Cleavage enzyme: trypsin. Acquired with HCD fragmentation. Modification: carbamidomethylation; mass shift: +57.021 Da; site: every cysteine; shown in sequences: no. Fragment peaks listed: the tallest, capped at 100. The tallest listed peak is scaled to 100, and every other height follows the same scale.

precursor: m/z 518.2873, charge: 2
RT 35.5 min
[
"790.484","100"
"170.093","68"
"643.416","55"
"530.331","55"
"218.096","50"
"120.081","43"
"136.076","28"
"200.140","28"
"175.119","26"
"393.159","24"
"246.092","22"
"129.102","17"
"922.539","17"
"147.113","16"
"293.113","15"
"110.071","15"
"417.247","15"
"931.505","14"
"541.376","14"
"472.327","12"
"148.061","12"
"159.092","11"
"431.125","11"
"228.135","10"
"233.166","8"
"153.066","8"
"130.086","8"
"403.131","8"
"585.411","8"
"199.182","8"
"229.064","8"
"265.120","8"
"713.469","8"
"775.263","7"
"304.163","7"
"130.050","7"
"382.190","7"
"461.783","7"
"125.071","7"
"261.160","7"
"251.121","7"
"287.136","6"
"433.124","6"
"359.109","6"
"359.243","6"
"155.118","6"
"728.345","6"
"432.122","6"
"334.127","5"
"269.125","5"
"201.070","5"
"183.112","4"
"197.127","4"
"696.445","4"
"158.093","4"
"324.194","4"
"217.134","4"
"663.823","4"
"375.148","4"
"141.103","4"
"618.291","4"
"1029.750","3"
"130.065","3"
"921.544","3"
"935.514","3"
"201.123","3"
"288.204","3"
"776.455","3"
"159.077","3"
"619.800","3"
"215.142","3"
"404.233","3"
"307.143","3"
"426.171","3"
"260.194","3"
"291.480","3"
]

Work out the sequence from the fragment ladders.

The precursor at m/z 518.2873, charge 2+, has a neutral mass of 1034.560 Da.

Start at 19.018 (water plus a proton) and follow the y series from the C-terminus:
y1 175.119: +156.101 = R
y2 304.163: +129.044 = E
y3 417.247: +113.084 = L/I
y4 530.331: +113.084 = L/I
y5 643.416: +113.085 = L/I
y6 790.484: +147.068 = F
Gap from the last y ion to MH+: 245.08 = a gap that could be M + N

b series, read from the N-terminus, starting from a proton (1.007):
b2 246.092: +245.085 = a gap that could be M + N
b3 393.159: +147.067 = F

Combined: <gap 245.085>FLLLER. These steps give only the mass of each gap. Any L could be I.

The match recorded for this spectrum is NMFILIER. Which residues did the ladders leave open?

245.085 = NM (calculated 245.083)
Its calculated mass is 1034.558 Da, and the precursor gives 1034.560.

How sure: 0.99
Peak annotations:
* 175.119 = y1
* 304.163 = y2
* 417.247 = y3
* 530.331 = y4
* 643.416 = y5
* 790.484 = y6
* 246.092 = b2
* 393.159 = b3
* 158.093 = y1-NH3
* 287.136 = y2-NH3
* 229.064 = b2-NH3
* 375.148 = b3-H2O
* 218.096 = a2
* 233.166 = int. FI-CO
* 261.160 = int. FI
* 120.081 = Imm-F